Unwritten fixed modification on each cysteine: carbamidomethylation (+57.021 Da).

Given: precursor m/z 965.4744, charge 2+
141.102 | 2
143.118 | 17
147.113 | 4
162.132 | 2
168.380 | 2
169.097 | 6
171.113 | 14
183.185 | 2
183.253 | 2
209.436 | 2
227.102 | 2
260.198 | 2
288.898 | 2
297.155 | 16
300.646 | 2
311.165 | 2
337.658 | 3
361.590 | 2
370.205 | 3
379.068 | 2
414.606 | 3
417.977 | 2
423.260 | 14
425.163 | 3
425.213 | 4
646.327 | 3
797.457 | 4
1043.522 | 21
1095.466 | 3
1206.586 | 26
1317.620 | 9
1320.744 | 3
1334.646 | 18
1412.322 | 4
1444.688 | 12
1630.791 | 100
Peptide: AVEPAQQYDMFNIYIK
Conf.: 0.99
Modifications: none
Molecular formula: C89H132N20O26S
Calculated mass: 1928.9342 Da
Bond coverage: 9 of 15
Source protein: Pre-mRNA-splicing factor SYF1 (Xab2, Q9DCD2)
Position in protein: 622-637
Protein's organism: Mus musculus
Measured neutral mass: 1928.934 Da
Fragment annotation:
* 141.102 = int(PA-CO)
* 143.118 = a2
* 147.113 = y1
* 169.097 = int(PA)
* 171.113 = b2
* 227.102 = int(EP)
* 260.198 = y2
* 297.155 = int(PAQ)
* 423.260 = y3
* 425.213 = int(PAQQ)
* 797.457 = y6
* 1043.522 = y8
* 1206.586 = y9
* 1317.620 = y10-NH3
* 1334.646 = y10
* 1444.688 = y11-H2O
* 1630.791 = y13

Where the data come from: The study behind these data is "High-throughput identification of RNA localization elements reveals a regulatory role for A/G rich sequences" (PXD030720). The sample comes from Mus musculus. Desthiobiotinylated in vitro transcribed RNA probes on streptavidin beads incubated with differentiated CAD or N2a cell lysate; eluates TCA-precipitated, microwave-assisted trypsin digestion; nanoAcquity UPLC with Q Exactive, HCD; MaxQuant label-free. Proteins were cut into peptides with trypsin. Instrument of acquisition: Q Exactive HF. Fragment peaks have been charge-reduced to 1+ wherever their charge could be determined.